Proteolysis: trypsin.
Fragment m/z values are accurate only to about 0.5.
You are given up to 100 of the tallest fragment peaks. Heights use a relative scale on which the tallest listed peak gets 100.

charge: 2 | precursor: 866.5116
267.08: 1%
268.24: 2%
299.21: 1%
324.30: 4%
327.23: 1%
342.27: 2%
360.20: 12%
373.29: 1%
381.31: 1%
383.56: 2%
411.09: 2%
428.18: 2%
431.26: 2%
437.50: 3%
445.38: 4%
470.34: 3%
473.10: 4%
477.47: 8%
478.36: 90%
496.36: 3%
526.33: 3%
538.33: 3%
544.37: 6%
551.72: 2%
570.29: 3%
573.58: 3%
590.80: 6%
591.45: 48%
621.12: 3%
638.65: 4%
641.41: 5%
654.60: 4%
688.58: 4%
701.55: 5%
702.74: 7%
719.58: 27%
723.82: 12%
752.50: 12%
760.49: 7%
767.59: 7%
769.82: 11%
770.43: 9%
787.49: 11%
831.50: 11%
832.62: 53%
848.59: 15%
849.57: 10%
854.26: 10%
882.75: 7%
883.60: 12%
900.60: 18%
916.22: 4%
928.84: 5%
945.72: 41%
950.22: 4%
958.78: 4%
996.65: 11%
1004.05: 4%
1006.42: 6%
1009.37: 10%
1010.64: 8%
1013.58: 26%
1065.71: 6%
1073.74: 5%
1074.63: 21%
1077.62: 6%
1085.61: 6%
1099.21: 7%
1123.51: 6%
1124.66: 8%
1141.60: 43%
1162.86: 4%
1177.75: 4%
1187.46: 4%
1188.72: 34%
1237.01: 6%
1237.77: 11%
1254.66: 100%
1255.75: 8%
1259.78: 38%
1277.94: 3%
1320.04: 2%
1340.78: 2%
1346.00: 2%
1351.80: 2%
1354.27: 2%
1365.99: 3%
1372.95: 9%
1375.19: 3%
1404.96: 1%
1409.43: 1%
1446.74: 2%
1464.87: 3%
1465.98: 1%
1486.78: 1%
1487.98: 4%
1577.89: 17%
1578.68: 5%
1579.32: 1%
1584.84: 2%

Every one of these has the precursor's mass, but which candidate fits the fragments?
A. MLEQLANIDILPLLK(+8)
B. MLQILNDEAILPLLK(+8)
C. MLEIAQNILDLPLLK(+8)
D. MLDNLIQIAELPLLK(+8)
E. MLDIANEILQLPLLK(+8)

E, MLDIANEILQLPLLK(+8). b and y ion matches: 10 for A, 11 for B, 10 for C, 13 for D and 24 for E.

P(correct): 0.99
Fragment ions: 268.24 y2 | 342.27 b3-18 | 360.20 b3 | 381.31 y3 | 445.38 a4 | 478.36 y4 | 526.33 b5-18 | 544.37 b5 | 591.45 y5 | 641.41 b6-17 | 701.55 y6-18 | 719.58 y6 | 770.43 b7-17 | 787.49 b7 | 832.62 y7 | 900.60 b8 | 945.72 y8 | 996.65 b9-17 | 1013.58 b9 | 1074.63 y9 | 1123.51 b10-18 | 1124.66 b10-17 | 1141.60 b10 | 1188.72 y10 | 1237.77 b11-17 | 1254.66 b11 | 1255.75 b11 13C | 1259.78 y11 | 1351.80 b12 | 1372.95 y12 | 1464.87 b13 | 1465.98 b13 13C | 1487.98 y13 | 1577.89 b14